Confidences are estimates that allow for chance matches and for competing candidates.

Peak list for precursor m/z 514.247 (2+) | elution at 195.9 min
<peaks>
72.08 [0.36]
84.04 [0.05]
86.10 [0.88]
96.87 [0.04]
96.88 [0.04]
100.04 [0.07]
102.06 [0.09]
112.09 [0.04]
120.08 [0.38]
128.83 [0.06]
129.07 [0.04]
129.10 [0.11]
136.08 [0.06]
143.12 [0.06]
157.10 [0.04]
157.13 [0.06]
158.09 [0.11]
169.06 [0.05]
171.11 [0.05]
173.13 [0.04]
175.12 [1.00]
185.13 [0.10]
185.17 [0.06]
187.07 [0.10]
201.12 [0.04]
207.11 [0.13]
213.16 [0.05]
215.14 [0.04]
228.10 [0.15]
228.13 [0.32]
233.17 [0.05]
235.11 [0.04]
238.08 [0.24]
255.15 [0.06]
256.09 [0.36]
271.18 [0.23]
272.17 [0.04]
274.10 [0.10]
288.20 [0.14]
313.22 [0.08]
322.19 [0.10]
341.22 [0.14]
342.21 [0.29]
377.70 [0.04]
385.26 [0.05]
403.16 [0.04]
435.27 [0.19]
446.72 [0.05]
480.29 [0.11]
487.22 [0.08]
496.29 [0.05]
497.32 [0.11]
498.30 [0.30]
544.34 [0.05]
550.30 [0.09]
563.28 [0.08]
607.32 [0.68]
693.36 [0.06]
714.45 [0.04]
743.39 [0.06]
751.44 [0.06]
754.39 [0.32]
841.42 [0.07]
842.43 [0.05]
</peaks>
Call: (+42.01)-GSSFGDLFR
Assignment confidence: 99%
Modifications: acetylation on the N-terminus | Theoretical neutral mass: 1026.4771 Da | Backbone bonds with an ion: 8 of 8 | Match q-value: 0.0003 | Precursor neutral mass: 1026.479 Da | Stretches of unproven order: none
Identified fragments:
| m/z | ion |
|---|---|
| 175.12 | y(1) |
| 86.10 | immonium L/I |
| 607.32 | y(5) |
| 120.08 | immonium F |
| 256.09 | b(3)-H2O |
| 754.39 | y(6) |
| 435.27 | y(3) |
| 207.11 | internal-SF-CO |
| 158.09 | y(1)-NH3 |
| 322.19 | y(2) |
| 187.07 | b(2) |
| 274.10 | b(3) |
| 550.30 | y(4) |
| 841.42 | y(7) |
| 100.04 | b(1) |
| 169.06 | b(2)-H2O |
| 235.11 | internal-SF |
| 403.16 | b(4)-H2O |
| 377.70 | y(6)^2 |
| 112.09 | immonium R-NH3 |

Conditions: The sample: organism: Synechococcus; treatment: cyanophage infection. The peptides result from digestion with trypsin. Run on Q Exactive, fragmented with HCD.